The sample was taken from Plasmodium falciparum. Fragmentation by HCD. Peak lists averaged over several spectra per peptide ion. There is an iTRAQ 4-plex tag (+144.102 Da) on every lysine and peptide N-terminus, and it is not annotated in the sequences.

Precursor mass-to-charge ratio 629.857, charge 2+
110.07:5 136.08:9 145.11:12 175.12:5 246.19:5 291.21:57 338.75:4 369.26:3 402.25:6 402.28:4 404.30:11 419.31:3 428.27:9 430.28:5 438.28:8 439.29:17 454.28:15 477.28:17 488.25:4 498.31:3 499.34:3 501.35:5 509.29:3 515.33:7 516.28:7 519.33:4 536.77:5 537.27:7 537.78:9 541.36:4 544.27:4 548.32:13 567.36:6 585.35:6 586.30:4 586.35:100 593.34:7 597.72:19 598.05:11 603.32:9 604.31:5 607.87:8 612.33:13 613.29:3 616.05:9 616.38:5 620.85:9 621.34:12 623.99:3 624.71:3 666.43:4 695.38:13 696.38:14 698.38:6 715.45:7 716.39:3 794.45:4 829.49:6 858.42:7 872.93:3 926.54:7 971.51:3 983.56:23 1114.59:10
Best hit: MGPNSINLIR, confident, 99%
Theoretical neutral mass: 1257.6985 Da
Ion assignments: 175.12 (y1); 515.33 (y4); 715.45 (y6); 829.49 (y7); 926.54 (y8); 983.56 (y9); 544.27 (b4); 858.42 (b7); 971.51 (b8); 498.31 (y4-NH3); 613.29 (b5-H2O); 516.28 (a4); 620.85 (prec-H2O 2+); 621.34 (prec-NH3 2+); 145.11 (intact tag)